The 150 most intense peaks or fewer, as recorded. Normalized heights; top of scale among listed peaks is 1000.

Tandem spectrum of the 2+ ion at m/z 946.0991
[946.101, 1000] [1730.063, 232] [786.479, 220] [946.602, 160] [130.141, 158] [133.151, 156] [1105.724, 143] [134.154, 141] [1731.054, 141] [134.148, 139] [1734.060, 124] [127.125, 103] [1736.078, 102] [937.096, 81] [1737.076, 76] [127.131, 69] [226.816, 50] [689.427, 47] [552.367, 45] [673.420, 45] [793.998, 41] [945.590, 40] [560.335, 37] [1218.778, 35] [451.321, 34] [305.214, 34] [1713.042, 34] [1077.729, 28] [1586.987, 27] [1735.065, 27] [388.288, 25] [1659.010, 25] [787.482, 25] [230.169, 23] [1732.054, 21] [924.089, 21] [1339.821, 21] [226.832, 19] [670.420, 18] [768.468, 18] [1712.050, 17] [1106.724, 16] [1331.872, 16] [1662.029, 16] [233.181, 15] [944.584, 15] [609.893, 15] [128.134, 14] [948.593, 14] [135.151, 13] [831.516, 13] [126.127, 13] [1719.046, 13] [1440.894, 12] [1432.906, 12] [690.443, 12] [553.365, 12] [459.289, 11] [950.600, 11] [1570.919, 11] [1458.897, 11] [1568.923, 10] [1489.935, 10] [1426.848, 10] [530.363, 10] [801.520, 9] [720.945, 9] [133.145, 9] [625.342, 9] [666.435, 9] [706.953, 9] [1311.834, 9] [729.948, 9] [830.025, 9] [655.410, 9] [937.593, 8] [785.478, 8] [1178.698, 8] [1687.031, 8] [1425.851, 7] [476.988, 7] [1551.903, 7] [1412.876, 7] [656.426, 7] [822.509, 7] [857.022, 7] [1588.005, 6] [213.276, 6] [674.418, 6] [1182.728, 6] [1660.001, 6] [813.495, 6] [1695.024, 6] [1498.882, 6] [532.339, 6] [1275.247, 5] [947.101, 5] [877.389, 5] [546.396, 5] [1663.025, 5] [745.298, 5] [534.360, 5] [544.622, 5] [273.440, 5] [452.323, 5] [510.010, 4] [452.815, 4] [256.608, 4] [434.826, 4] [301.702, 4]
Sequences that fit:
1) (+304.21)-PGTIK(+304.21)PHTK(+304.21), probability 0.99
PTMs: a TMTpro tag on the N-terminus, a TMTpro tag on K5 and a TMTpro tag on K9
Formula: C68[13C]21H150N16[15N]6O21
Theoretical neutral mass: 1890.1873 Da
Share of listed intensity explained: 68%
Backbone bonds with an ion: 8 of 8
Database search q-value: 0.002
Order not fixed by the main ion series: none
Annotation: [(946.10, "precursor++"), (786.48, "y4"), (946.60, "precursor++ M+1"), (130.14, "reporter"), (133.15, "reporter"), (1105.72, "b5"), (134.15, "reporter"), (134.15, "reporter"), (127.13, "reporter"), (937.10, "precursor-H2O++"), (127.13, "reporter"), (689.43, "y3"), (552.37, "y2"), (673.42, "b4"), (560.34, "b3"), (1218.78, "y5"), (451.32, "y1"), (305.21, "intact tag"), (1077.73, "a5"), (787.48, "y4 M+1"), (1339.82, "b7"), (670.42, "b7++"), (768.47, "y4-H2O"), (1106.72, "b5 M+1"), (1331.87, "y6"), (609.89, "y5++"), (128.13, "reporter"), (135.15, "reporter"), (126.13, "reporter"), (1440.89, "b8"), (1432.91, "y7"), (459.29, "b2"), (1489.94, "y8"), (530.36, "int. K(+304.21)P"), (720.95, "b8++"), (133.15, "reporter"), (666.44, "y6++"), (1311.83, "a7"), (655.41, "b4-H2O"), (937.59, "precursor-H2O++ M+1"), (674.42, "b4 M+1"), (532.34, "a3"), (947.10, "precursor++ M+2"), (546.40, "int. IK(+304.21)"), (534.36, "y2-H2O"), (452.32, "y1 M+1")]

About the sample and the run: Proteolysis: trypsin. These spectra were measured on Orbitrap Fusion Lumos.